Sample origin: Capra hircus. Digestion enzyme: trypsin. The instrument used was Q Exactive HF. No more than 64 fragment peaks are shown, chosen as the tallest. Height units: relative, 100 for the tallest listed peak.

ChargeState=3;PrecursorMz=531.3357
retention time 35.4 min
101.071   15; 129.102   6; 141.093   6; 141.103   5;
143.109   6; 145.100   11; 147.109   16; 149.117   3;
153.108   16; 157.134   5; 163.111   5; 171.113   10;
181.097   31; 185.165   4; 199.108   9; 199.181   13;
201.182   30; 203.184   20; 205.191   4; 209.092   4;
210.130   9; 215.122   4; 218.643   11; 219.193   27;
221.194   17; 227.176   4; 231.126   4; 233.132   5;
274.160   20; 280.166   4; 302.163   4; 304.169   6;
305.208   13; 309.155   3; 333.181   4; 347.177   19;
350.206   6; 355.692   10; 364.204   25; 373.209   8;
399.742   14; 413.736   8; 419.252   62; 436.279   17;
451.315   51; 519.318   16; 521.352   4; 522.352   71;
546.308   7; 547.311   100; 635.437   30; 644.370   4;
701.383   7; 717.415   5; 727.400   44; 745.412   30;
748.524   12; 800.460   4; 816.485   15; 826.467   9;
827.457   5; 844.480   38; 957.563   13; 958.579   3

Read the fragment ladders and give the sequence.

Precursor: m/z 531.3357; charge: 3+; neutral mass: 1590.985 Da.

The y-ion series, read from the C-terminus, with a start of 19.018 (water plus a proton):
y1 451.315: +432.297 = K(+304.21)
y2 522.352: +71.037 = A
y3 635.437: +113.085 = L/I
y4 748.524: +113.087 = L/I
End of the y ladder to MH+: 843.47 = an unresolved gap

b ladder from the N-terminus, baseline proton = 1.007:
b1 419.252: +418.245 = N with the terminal +304.21
b2 547.311: +128.059 = Q
b3 644.370: +97.059 = P
b4 745.412: +101.042 = T
b5 844.480: +99.068 = V
b6 957.563: +113.083 = L/I
Last b ion to whole peptide (MH+, less water): 616.42 = an unresolved gap

Assigned peptide (itraq8)-NQPTVIIAK(itraq8), theoretical mass 1590.992 Da. The mass differences alone cannot distinguish L from I.

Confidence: confident
Peak assignments: 101.07 (imm. Q) | 171.11 (internal PT-CO) | 181.10 (internal PT-H2O) | 199.11 (internal PT) | 199.18 (internal II-CO) | 227.18 (internal II) | 419.25 (b1+) | 451.32 (y1+) | 519.32 (a2+) | 522.35 (y2+) | 547.31 (b2+) | 635.44 (y3+) | 644.37 (b3+) | 717.42 (a4+) | 727.40 (b4-H2O+) | 745.41 (b4+) | 748.52 (y4+) | 816.49 (a5+) | 826.47 (b5-H2O+) | 827.46 (b5-NH3+) | 844.48 (b5+) | 957.56 (b6+)